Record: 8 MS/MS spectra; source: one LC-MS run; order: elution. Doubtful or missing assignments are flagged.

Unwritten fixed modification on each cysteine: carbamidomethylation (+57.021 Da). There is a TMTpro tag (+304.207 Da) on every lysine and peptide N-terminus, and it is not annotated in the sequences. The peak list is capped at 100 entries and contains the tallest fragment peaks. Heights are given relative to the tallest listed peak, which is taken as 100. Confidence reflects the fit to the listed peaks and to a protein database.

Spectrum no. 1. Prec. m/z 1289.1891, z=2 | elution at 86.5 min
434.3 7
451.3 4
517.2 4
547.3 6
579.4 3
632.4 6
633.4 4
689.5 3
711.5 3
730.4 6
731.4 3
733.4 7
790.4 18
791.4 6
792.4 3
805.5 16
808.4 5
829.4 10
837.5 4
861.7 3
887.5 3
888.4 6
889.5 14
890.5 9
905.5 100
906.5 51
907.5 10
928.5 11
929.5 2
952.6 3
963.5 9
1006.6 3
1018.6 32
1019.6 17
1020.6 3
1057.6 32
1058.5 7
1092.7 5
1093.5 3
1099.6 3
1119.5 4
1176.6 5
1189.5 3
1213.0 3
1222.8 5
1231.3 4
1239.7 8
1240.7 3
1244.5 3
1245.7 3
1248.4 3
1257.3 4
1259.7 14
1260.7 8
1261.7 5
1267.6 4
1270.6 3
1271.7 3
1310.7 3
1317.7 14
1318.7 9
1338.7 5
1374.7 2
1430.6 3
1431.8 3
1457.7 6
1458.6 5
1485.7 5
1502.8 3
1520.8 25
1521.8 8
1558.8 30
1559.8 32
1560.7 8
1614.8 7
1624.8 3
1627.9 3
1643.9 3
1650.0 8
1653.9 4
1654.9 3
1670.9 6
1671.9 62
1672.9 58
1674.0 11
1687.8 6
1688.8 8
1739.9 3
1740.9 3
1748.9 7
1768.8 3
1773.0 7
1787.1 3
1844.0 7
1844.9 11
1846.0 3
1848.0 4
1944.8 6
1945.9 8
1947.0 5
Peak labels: 711.5 y6, 808.4 y7 +P, 905.5 y8 +P, 1259.7 y11 +LQI, 1374.7 y12 +D, 1687.8 y15 +EPS, 1844.0 y17 +GV, 434.3 b1 +E, 547.3 b2 +I, 733.4 b3 +W, 790.4 b4 +G, 889.5 b5 +V, 1317.7 b9, 1671.9 b12 +LQI, 887.5 y8-H2O, 888.4 y8-NH3, 1670.9 y15-NH3, 1653.9 b12-H2O, 1848.0 b14-H2O, 1643.9 a12, 1018.6 y9 or b6, 1558.8 y14 or b11, 890.5 b5 13C, 906.5 y8 13C, 1260.7 y11 13C, 1318.7 b9 13C, 1672.9 b12 13C
Top candidate: EIWGVEPSDLQIPPPNIPRD with an M+1 precursor (confident)

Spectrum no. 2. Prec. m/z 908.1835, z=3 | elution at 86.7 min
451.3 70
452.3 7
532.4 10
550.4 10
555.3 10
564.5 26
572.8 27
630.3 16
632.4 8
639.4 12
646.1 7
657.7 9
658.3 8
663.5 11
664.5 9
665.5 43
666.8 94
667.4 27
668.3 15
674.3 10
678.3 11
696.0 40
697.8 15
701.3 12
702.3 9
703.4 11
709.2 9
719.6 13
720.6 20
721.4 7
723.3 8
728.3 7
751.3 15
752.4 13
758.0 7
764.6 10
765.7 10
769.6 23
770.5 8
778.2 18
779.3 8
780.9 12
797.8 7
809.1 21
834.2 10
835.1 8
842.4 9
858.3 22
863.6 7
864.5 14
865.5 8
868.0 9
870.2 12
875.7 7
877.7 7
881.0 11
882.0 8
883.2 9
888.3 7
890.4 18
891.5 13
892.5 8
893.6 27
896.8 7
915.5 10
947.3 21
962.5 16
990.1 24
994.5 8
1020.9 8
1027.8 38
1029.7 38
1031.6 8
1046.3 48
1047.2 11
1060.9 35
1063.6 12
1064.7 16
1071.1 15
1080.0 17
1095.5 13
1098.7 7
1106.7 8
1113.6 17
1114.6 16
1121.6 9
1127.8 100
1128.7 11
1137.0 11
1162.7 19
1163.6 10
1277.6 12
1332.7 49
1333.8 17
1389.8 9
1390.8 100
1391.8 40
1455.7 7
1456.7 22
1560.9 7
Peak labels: 451.3 y1 +K, 564.5 y2 +L, 665.5 y3 +T, 893.6 y5 +DI, 1106.7 y7 +NV, 1332.7 y9 +PE, 666.8 y9++, 1560.9 y11 +DI, 780.9 y11++, 881.0 y13++ +TV, 1046.3 y16++ +SN[Deamidated]Q, 632.4 b3 +TIL, 962.5 b6 +SN[Deamidated]Q, 1063.6 b7 +T, 1162.7 b8 +V, 1277.6 b9 +D, 639.4 b9++, 1390.8 b10 +I, 696.0 b10++, 809.1 b12++ +PE, 915.5 b14++ +NV, 1029.7 b16++ +DI, 1080.0 b17++ +T, 875.7 y5-H2O, 1071.1 b17-H2O++, 1127.8 b18-H2O++, 452.3 y1 13C, 1163.6 b8 13C, 1333.8 y9 13C, 1391.8 b10 13C
Top candidate: TILSN[Deamidated]QTVDIPENVDITLK (probable); or TILSNQ[Deamidated]TVDIPENVDITLK (unlikely)
Positional isomers that this scan does not fully resolve.

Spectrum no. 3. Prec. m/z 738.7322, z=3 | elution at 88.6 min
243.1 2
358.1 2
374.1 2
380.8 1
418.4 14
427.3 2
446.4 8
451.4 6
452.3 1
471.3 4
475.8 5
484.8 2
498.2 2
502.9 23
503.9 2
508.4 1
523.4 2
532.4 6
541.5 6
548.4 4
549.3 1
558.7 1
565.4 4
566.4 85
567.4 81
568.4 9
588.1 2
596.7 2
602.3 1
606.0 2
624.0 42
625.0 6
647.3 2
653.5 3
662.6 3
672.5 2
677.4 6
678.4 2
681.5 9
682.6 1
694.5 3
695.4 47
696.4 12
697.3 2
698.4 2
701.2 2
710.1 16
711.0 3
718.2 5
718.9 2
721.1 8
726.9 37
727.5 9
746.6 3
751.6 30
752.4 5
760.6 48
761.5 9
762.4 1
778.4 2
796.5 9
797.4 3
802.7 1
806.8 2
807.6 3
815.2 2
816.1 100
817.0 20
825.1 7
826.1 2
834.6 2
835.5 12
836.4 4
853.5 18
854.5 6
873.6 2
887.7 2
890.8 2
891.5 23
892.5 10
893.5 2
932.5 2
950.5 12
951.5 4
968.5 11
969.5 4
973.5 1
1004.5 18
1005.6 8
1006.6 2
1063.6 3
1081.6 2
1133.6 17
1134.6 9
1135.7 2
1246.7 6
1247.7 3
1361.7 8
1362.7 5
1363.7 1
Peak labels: 451.4 y1 +K, 566.4 y2 +N[Deamidated], 695.4 y3 +E, 796.5 y4 +T, 853.5 y5 +G, 427.3 y5++, 968.5 y6 +D, 484.8 y6++, 1081.6 y7 +L, 541.5 y7++, 662.6 y9++ +LE, 418.4 b1 +L, 891.5 b5, 446.4 b5++, 1004.5 b6 +L, 502.9 b6++, 1133.6 b7 +E, 1246.7 b8 +L, 624.0 b8++, 1361.7 b9 +D, 681.5 b9++, 710.1 b10++ +G, 825.1 b12++ +TE, 548.4 y2-H2O, 677.4 y3-H2O, 778.4 y4-H2O, 835.5 y5-H2O, 950.5 y6-H2O, 1063.6 y7-H2O, 672.5 b9-H2O++, 751.6 b11-H2O++, 816.1 b12-H2O++, 760.6 b11++ or b4, 452.3 y1 13C, 549.3 y2-H2O 13C, 678.4 y3-H2O 13C, 696.4 y3 13C, 797.4 y4 13C, 854.5 y5 13C, 892.5 b5 13C, 969.5 y6 13C, 1005.6 b6 13C, 1134.6 b7 13C, 1247.7 b8 13C, 1362.7 b9 13C
Top candidate: LDNLMLELDGTEN[Deamidated]K (confident)

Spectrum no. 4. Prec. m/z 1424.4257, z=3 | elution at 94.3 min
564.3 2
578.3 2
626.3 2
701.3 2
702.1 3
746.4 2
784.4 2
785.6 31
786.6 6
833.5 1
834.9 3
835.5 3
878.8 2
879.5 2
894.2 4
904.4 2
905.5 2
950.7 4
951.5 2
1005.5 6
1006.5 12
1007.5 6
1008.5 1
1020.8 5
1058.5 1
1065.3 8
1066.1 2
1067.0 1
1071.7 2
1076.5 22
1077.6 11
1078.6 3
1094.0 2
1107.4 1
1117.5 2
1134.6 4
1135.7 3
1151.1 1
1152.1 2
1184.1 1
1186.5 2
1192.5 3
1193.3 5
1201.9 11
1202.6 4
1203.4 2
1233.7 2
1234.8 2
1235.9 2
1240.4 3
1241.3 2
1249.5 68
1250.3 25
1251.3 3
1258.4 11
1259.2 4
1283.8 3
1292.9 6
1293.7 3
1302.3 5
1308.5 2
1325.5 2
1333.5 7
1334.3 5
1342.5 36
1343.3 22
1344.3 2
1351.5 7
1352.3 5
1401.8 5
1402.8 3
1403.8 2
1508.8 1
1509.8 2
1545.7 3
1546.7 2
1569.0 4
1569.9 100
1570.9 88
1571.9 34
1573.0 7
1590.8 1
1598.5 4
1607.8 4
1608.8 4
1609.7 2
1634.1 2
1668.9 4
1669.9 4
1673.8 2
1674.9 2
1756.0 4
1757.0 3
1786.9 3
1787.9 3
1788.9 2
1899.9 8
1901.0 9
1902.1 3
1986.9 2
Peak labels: 1006.5 y6, 1134.6 y7 +Q, 1401.8 y10 +PAV, 701.3 y10++, 1569.9 y12 +PA, 785.6 y12++, 1668.9 y13 +V, 1756.0 y14 +S, 746.4 b5, 833.5 b6 +S, 904.4 b7 +A, 1005.5 b8 +T, 1076.5 b9 +A, 1545.7 b14, 1673.8 b15 +Q, 1786.9 b16 +I, 1899.9 b17 +I, 1201.9 b23++, 1258.4 b24++ +L, 1569.0 b31++, 1249.5 b24-H2O++, 1342.5 b26-H2O++, 905.5 b7 13C, 1007.5 y6 13C, 1077.6 b9 13C, 1402.8 y10 13C, 1546.7 b14 13C, 1570.9 y12 13C, 1669.9 y13 13C, 1674.9 b15 13C, 1757.0 y14 13C, 1787.9 b16 13C, 1901.0 b17 13C
Top candidate: GDTPASATAPTEAAQIISAAGDTLSVPAPAVQPEESLK with an M+1 precursor (confident)

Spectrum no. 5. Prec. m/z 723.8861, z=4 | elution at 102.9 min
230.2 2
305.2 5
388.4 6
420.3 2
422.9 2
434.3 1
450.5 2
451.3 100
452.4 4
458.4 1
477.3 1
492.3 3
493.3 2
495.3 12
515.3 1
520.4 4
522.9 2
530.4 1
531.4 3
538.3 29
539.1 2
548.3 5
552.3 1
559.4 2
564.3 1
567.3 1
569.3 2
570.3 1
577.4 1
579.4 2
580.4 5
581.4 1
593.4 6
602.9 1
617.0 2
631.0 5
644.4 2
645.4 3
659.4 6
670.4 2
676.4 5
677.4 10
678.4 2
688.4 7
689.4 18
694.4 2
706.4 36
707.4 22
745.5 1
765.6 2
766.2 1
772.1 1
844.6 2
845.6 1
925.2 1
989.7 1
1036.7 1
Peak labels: 451.3 y1 +K, 579.4 y2 +Q, 676.4 b9++, 452.4 y1 13C
Top candidate: TLPEVAECFDEITYVELQK (likely)

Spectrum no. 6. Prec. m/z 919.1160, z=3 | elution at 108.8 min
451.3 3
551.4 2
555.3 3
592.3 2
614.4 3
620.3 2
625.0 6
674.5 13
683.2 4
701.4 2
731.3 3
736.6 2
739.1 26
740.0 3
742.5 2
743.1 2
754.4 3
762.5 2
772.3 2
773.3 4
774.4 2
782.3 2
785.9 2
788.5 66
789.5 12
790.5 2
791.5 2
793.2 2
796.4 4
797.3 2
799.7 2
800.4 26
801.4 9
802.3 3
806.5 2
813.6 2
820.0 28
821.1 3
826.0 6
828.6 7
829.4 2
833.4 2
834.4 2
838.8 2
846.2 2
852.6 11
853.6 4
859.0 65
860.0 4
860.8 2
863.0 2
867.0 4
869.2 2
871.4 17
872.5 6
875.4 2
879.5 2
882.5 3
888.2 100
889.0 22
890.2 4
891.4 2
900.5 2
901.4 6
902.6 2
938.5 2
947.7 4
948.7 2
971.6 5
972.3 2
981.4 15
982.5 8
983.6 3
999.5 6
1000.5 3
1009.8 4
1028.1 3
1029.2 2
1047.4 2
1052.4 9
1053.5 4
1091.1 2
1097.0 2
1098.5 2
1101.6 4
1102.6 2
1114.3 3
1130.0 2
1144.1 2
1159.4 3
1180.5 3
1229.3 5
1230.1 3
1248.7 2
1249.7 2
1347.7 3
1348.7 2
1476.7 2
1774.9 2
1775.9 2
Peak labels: 981.4 y9, 1052.4 y10 +A, 1180.5 y11 +Q, 1101.6 b6, 1248.7 b7 +F, 1347.7 b8 +V, 674.5 b8++, 1476.7 b9 +E, 739.1 b9++, 788.5 b10++ +V, 852.6 b11++ +Q, 1774.9 b12 +A, 888.2 b12++, 859.0 b20+++, 982.5 y9 13C, 1053.5 y10 13C, 1102.6 b6 13C, 1249.7 b7 13C, 1348.7 b8 13C, 1775.9 b12 13C
Top candidate: LMEPYYFVEVQAPADCVSAVY (probable)

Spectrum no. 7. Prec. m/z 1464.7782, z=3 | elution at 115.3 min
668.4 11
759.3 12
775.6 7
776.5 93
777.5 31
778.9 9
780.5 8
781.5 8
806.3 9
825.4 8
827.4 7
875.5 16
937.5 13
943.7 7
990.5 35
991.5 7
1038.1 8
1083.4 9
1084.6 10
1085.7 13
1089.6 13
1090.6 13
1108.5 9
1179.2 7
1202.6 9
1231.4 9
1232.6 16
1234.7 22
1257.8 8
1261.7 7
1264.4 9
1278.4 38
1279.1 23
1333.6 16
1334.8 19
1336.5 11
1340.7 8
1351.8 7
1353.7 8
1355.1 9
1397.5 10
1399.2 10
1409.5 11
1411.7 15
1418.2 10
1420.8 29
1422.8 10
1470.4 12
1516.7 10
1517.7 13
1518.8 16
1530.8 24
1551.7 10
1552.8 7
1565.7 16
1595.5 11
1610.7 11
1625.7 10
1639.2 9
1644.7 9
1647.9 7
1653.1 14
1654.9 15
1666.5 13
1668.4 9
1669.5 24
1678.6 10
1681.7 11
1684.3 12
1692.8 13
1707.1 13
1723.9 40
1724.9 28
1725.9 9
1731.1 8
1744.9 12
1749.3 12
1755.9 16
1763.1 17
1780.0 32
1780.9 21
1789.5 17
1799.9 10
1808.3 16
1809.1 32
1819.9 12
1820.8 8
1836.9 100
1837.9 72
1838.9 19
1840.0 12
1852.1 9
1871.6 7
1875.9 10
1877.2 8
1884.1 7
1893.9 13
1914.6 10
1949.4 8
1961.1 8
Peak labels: 776.5 y4, 875.5 y5 +V, 990.5 y6 +D, 1089.6 y7 +V, 1202.6 y8 +I, 1278.4 y20++, 1334.8 y21++ +L, 937.5 b5, 1084.6 b6 +F, 1551.7 b10, 1723.9 b12 +TA, 1836.9 b13 +L, 1231.4 b19++, 1409.5 b22++ +NLE, 1530.8 b24++ +EN, 1595.5 b25++ +E, 1808.3 b29++, 1819.9 b13-NH3, 1279.1 b20-H2O++, 1420.8 y23++ or b9-H2O, 777.5 y4 13C, 991.5 y6 13C, 1552.8 b10 13C, 1724.9 b12 13C, 1820.8 b13-NH3 13C, 1837.9 b13 13C
Top candidate: NQFQDFPEQLTALPALETINLEENEIVDVPVEK with an M+1 precursor (probable)

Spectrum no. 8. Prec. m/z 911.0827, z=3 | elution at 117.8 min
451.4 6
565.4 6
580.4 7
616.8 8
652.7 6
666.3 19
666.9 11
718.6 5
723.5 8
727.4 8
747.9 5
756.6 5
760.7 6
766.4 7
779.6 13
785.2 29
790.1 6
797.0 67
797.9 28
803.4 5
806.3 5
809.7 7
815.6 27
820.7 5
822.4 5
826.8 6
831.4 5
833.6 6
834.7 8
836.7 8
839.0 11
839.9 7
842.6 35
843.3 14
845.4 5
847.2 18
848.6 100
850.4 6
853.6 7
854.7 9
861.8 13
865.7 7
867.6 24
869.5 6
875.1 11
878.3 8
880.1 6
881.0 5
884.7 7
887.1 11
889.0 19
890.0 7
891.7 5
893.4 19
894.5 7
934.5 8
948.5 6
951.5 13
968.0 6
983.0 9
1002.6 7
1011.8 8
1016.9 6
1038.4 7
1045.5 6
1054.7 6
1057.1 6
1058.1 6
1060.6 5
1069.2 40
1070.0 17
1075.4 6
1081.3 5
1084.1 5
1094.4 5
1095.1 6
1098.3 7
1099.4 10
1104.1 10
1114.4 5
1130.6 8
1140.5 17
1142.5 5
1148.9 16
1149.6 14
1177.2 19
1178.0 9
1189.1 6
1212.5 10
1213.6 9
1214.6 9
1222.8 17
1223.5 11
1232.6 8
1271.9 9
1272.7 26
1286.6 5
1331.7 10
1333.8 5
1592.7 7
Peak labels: 822.4 y7, 1038.4 y9 +TD, 1286.6 y11 +FT, 580.4 b3 +GFA, 727.4 b4 +F, 842.6 b5 +D, 1002.6 b6 +C, 1232.6 b8 +DD, 1331.7 b9 +V, 1592.7 b11 +NF, 797.0 b11++, 847.2 b12++ +T, 1069.2 b16++, 1148.9 b17++ +C, 1222.8 b18++ +F, 1271.9 b19++ +V, 1099.4 b7-H2O, 1214.6 b8-H2O, 889.0 b13-H2O++
Top candidate: GFAFDCDDVNFTTDNLCFVGL (probable)

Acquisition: Sample source (organism): Homo sapiens. Sample conditions: material: retina (macular punch inferior to fovea); mixed in multiplex: post-mortem interval 12 h and 18 h, 7 donors; fraction: high pH fraction 26% acetonitrile. Cleavage enzyme: trypsin. The mass spectrometer used was Orbitrap Eclipse, with CID as the fragmentation method. Low-resolution MS/MS; allow 0.5 m/z on fragment masses.